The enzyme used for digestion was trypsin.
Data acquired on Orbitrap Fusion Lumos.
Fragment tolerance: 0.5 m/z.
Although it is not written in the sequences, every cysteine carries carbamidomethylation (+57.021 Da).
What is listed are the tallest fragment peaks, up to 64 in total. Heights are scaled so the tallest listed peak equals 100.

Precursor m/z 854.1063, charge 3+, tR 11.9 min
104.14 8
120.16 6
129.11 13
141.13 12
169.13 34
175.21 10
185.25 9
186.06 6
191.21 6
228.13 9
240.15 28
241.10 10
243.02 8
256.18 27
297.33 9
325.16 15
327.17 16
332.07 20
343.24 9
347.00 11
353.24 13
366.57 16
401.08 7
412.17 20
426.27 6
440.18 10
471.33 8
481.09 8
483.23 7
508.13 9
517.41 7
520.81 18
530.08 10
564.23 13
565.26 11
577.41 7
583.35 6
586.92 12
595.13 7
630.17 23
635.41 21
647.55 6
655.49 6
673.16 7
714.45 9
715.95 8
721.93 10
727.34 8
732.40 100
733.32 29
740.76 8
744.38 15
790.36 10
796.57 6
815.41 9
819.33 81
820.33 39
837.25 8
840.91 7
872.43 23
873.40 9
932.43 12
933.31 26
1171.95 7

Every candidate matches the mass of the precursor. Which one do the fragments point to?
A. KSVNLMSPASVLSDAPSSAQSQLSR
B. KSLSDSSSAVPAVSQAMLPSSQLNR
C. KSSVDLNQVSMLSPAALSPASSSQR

Answer: C (KSSVDLNQVSMLSPAALSPASSSQR). b and y ions with a match: 3 for A, 5 for B and 15 for C.

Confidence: 99%
Explained peaks:
175.21 → y1
564.23 → y5
635.41 → y6
732.40 → y7
819.33 → y8
932.43 → y9
517.41 → b5
744.38 → b7
872.43 → b8
530.08 → b10(2+)
815.41 → b16(2+)
577.41 → y12-H2O(2+)
727.34 → b7-NH3
630.17 → y13(2+) or b6
104.14 → imm(M)
733.32 → y7 isotope
820.33 → y8 isotope
873.40 → b8 isotope